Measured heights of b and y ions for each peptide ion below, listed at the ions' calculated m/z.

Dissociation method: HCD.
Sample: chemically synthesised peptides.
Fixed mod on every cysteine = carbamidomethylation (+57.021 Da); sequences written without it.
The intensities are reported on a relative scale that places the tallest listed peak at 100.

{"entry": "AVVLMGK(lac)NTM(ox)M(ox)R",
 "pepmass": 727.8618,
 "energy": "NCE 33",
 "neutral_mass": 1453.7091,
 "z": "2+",
 "masses": [171.113, 175.119, 270.181, 322.154, 383.265, 469.190, 471.213, 536.733, 570.237, 593.275, 684.280, 884.396, 941.418, 1072.458, 1185.542, 1284.611],
 "heights": [75, 21, 100, 4, 23, 7, 4, 13, 8, 6, 21, 9, 63, 40, 18, 3],
 "label": ["b2", "y1", "b3", "y2", "b4", "y3", "y7++", "y8++", "y4", "y9++", "y5", "y6", "y7", "y8", "y9", "y10"]}

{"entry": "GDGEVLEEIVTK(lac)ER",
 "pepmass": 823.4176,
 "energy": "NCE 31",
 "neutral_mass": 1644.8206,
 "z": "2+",
 "masses": [173.056, 175.119, 230.077, 304.162, 359.120, 458.188, 571.272, 605.325, 700.315, 704.394, 708.883, 736.362, 817.478, 829.357, 942.441, 946.520, 1075.563, 1142.558, 1188.647, 1287.715, 1473.780],
 "heights": [17, 93, 23, 15, 42, 30, 20, 40, 24, 64, 1, 3, 39, 4, 6, 83, 100, 4, 83, 27, 1],
 "label": ["b2", "y1", "b3", "y2", "b4", "b5", "b6", "y4", "b7", "y5", "y11++", "b13++", "y6", "b8", "b9", "y7", "y8", "b11", "y9", "y10", "y12"]}

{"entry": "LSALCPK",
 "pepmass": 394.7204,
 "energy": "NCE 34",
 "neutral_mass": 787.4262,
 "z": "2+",
 "masses": [147.113, 201.123, 244.166, 404.196, 517.280, 675.349],
 "heights": [100, 62, 46, 12, 3, 3],
 "label": ["y1", "b2", "y2", "y3", "y4", "y6"]}

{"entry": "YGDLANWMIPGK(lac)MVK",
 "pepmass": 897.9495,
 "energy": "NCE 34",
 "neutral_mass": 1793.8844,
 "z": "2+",
 "masses": [147.113, 221.092, 246.181, 336.119, 377.222, 449.203, 520.240, 577.338, 634.283, 634.359, 731.412, 820.362, 844.496, 951.403, 975.537, 1161.616, 1275.659, 1346.696],
 "heights": [7, 3, 3, 36, 6, 3, 4, 4, 2, 4, 100, 2, 15, 2, 15, 7, 8, 4],
 "label": ["y1", "b2", "y2", "b3", "y3", "b4", "b5", "y4", "b6", "y5", "y6", "b7", "y7", "b8", "y8", "y9", "y10", "y11"]}

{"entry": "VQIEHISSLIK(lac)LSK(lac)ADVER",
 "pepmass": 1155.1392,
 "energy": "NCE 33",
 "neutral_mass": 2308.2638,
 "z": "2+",
 "masses": [175.119, 228.134, 341.218, 403.230, 470.261, 518.257, 589.294, 607.320, 720.404, 789.410, 807.436, 876.442, 894.468, 920.512, 985.034, 989.526, 1007.552, 1120.636, 1189.642, 1302.726, 1320.752, 1415.810, 1433.836, 1502.842, 1589.875, 1702.958, 1840.017, 1969.060],
 "heights": [20, 41, 11, 27, 11, 8, 13, 61, 37, 9, 9, 34, 8, 10, 9, 38, 8, 7, 39, 32, 9, 16, 6, 24, 100, 36, 10, 6],
 "label": ["y1", "b2", "b3", "y3", "b4", "y4", "y5", "b5", "b6", "y6", "b7", "y7", "b8", "y15++", "y16++", "y8", "b9", "b10", "y9", "y10", "b11", "y11", "b12", "y12", "y13", "y14", "y15", "y16"]}

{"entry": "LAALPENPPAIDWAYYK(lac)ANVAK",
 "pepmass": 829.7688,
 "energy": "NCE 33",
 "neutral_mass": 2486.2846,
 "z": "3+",
 "masses": [147.113, 185.128, 218.150, 256.166, 317.218, 351.711, 369.250, 431.261, 433.243, 466.302, 502.298, 514.774, 595.345, 702.414, 709.388, 806.441, 841.433, 865.478, 889.959, 903.493, 974.531, 993.504, 1011.502, 1028.541, 1060.028, 1087.615, 1099.578, 1202.642, 1285.658, 1388.721, 1400.684, 1459.758, 1513.769, 1584.806, 1622.821, 1681.858, 1778.911],
 "heights": [15, 46, 29, 86, 12, 2, 16, 33, 15, 3, 53, 9, 4, 62, 29, 8, 2, 89, 30, 1, 16, 2, 4, 100, 1, 9, 50, 39, 15, 2, 17, 4, 5, 2, 1, 5, 4],
 "label": ["y1", "b2", "y2", "b3", "y3", "y6++", "b4", "y4", "y7++", "b5", "y5", "y8++", "b6", "y6", "b7", "b8", "y14++", "y7", "y15++", "b9", "b10", "b17++", "y17++", "y8", "y18++", "b11", "y9", "b12", "y10", "b13", "y11", "b14", "y12", "y13", "b15", "y14", "y15"]}

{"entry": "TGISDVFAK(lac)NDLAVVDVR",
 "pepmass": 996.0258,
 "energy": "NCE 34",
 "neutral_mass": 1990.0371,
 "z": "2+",
 "masses": [159.076, 175.119, 272.160, 274.187, 359.193, 389.214, 474.219, 488.283, 587.351, 658.388, 771.472, 1000.542, 1200.658, 1271.695, 1418.764],
 "heights": [4, 20, 14, 100, 5, 14, 10, 8, 6, 7, 12, 15, 10, 6, 7],
 "label": ["b2", "y1", "b3", "y2", "b4", "y3", "b5", "y4", "y5", "y6", "y7", "y9", "y10", "y11", "y12"]}

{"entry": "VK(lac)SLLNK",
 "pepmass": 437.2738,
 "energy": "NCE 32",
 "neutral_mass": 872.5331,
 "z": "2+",
 "masses": [147.113, 261.156, 300.192, 374.240, 387.224, 387.740, 487.324, 500.308, 574.356, 613.392, 727.435, 774.472],
 "heights": [32, 41, 47, 18, 30, 16, 12, 11, 100, 4, 2, 77],
 "label": ["y1", "y2", "b2", "y3", "b3", "y6++", "y4", "b4", "y5", "b5", "b6", "y6"]}

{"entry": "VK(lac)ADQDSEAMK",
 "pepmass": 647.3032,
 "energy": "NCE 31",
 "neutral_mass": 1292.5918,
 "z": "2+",
 "masses": [147.113, 278.153, 283.136, 300.192, 349.190, 371.229, 565.265, 597.769, 680.292, 729.341, 808.351, 923.378, 945.416, 994.415, 1194.531],
 "heights": [53, 11, 3, 96, 28, 12, 15, 30, 14, 2, 19, 29, 3, 100, 8],
 "label": ["y1", "y2", "y5++", "b2", "y3", "b3", "y5", "y10++", "y6", "b6", "y7", "y8", "b8", "y9", "y10"]}

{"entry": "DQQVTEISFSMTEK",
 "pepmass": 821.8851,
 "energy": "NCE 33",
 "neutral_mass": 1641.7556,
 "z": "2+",
 "masses": [147.113, 244.093, 276.155, 372.151, 377.203, 471.220, 508.244, 595.276, 701.310, 829.376, 942.460, 1071.503, 1172.550, 1271.619],
 "heights": [100, 63, 6, 45, 14, 8, 10, 12, 21, 20, 16, 10, 24, 8],
 "label": ["y1", "b2", "y2", "b3", "y3", "b4", "y4", "y5", "b6", "y7", "y8", "y9", "y10", "y11"]}

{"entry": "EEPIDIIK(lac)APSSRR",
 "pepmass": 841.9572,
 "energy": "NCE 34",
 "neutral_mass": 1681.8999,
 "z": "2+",
 "masses": [175.119, 259.092, 356.145, 469.229, 584.256, 697.340],
 "heights": [100, 7, 42, 11, 42, 22],
 "label": ["y1", "b2", "b3", "b4", "b5", "b6"]}